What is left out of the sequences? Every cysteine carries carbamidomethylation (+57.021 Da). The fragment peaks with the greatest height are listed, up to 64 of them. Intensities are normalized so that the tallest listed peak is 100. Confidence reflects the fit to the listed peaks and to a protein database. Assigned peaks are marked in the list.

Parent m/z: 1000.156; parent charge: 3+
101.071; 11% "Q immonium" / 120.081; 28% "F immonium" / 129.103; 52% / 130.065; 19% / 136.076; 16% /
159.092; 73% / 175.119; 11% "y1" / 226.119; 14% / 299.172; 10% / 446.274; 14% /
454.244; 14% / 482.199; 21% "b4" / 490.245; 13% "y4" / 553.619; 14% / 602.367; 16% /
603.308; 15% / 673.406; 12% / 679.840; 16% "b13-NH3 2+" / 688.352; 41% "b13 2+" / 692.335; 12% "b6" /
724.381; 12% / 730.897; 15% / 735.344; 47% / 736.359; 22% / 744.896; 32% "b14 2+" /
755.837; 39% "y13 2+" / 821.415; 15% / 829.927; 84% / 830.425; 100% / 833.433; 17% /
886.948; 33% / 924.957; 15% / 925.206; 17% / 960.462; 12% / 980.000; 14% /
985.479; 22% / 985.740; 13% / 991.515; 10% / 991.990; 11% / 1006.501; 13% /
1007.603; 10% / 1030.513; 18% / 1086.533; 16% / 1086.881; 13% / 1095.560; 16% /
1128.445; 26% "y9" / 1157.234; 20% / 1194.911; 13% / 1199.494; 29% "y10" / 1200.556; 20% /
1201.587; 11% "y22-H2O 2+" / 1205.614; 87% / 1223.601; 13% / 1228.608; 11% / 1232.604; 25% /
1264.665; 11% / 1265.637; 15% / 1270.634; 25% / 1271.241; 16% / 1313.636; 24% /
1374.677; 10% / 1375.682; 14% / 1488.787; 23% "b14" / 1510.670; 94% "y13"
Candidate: TDHQPIKEAALGNIPTIAFCDTDSPMR
Estimated confidence: strong, 90%
Next best: -
Modifications: only the fixed ones
Molecular formula: C128H204N36O43S2
Calculated mass: 2997.4324 Da
Explained intensity: 27%
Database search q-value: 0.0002
Order not shown by the fragments: T1-Q4, P5-I6, K7-N13, P15-I17, F19-D23, S24-M26

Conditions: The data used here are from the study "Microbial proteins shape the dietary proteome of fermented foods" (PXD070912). Conditions of this sample: material: tempeh; extract: SDS lysate, S-Trap tryptic peptides. For digestion, trypsin was used. Measured on Orbitrap Exploris 480 (HCD).